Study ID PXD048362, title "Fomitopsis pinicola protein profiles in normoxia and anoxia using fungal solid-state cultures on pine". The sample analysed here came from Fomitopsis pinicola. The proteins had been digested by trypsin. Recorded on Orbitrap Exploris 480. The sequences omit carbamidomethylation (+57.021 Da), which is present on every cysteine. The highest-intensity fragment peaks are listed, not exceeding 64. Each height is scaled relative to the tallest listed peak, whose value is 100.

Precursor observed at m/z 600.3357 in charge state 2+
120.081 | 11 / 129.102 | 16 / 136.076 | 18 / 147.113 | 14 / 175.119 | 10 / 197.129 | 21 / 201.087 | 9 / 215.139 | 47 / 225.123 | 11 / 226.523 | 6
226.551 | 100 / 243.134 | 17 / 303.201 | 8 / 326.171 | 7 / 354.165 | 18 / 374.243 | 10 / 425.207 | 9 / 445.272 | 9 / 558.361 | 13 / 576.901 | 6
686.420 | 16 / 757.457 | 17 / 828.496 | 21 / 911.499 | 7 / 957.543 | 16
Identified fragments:
y1: 147.113
y3: 303.201
y4: 374.243
y5: 445.272
y6: 558.361
y7: 686.420
y8: 757.457
y9: 828.496
y10: 957.543
b2: 243.134
y1-H2O: 129.102
b2-H2O: 225.123
b3-H2O: 354.165
b4-H2O: 425.207
a2: 215.139
EA internal: 201.087
Rank 1: ELEAAQLAAGVK [99%]
PTMs: none
Molecular formula: C52H90N14O18
Calculated mass: 1198.6558 Da
Precursor error: +0.9 ppm
Intensity explained: 58%
Bonds covered: 9 of 11
Precursor neutral mass: 1198.657 Da
Residues whose order the peaks leave open: E1-L2, G10-V11